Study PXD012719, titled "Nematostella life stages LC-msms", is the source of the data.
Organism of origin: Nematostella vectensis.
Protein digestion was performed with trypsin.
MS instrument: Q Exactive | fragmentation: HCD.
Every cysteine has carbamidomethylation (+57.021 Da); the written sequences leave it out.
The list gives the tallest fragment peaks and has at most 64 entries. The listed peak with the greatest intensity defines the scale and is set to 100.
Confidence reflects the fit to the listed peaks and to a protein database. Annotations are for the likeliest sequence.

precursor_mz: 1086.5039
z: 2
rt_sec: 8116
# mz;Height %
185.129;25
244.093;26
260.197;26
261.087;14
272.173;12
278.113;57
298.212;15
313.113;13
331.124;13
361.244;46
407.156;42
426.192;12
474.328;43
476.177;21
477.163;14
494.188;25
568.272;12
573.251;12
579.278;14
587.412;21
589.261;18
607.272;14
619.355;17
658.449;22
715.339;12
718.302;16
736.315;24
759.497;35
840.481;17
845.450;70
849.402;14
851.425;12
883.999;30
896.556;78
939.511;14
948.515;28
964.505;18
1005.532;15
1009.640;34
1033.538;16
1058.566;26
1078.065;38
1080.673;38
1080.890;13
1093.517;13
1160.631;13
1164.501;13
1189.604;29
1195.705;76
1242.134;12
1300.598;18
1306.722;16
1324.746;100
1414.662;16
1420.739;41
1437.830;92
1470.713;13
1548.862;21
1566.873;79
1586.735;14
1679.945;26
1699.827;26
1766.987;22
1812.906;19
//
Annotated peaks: 568.272 = y5 | 715.339 = y6 | 1300.598 = y11 | 1470.713 = y13 | 185.129 = b2 | 1586.735 = b15-H2O
Proposed peptide: ALEGMAEGLAQAWEFYGSNK (0.90)
Modifications: none
Formula: C97H142N24O31S
Theoretical neutral mass: 2170.9994 Da
Error: -2.8 ppm
Intensity explained: 5%
Bonds covered: 5 of 19
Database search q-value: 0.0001
Source protein: Glutathione synthetase (NEMVEDRAFT_v1g130991, A7STC4)
Protein's organism: Nematostella vectensis
Precursor neutral mass: 2170.993 Da